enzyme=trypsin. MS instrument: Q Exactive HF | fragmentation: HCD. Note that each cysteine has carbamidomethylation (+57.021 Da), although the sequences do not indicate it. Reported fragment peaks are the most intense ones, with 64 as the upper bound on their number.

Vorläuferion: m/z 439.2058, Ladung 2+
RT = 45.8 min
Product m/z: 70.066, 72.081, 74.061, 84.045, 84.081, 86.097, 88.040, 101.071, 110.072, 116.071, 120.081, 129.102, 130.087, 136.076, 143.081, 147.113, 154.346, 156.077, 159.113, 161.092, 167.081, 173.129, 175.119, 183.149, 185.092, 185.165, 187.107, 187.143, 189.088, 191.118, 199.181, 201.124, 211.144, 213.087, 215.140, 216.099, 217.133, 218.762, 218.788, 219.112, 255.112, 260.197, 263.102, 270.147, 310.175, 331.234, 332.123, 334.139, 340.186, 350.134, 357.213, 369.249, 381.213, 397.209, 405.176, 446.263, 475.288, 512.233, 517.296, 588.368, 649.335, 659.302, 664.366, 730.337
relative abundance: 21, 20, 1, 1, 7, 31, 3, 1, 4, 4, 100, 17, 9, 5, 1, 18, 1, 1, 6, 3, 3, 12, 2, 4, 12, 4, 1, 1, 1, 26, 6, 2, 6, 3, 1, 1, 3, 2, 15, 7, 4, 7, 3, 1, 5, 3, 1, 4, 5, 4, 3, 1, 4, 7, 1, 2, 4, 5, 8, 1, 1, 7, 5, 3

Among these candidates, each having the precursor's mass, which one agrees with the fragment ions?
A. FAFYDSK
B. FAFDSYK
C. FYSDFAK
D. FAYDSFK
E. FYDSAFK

FAFDSYK, option B. Compare the matched b and y ions: 5 for A, 7 for B, 2 for C, 5 for D and 2 for E.

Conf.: fairly confident, 90%
Peak assignments:
  120.081 immonium F
  191.118 a2
  147.113 y1
  129.102 y1-H2O
  130.087 y1-NH3
  397.209 y3
  659.302 y5
  84.081 immonium K-NH3
  219.112 b2
  136.076 immonium Y
  512.233 y4
  310.175 y2
  350.134 int(FDS)
  334.139 int(AFD)
  730.337 y6
  263.102 int(FD)
  88.040 immonium D
  332.123 int(FDS-H2O)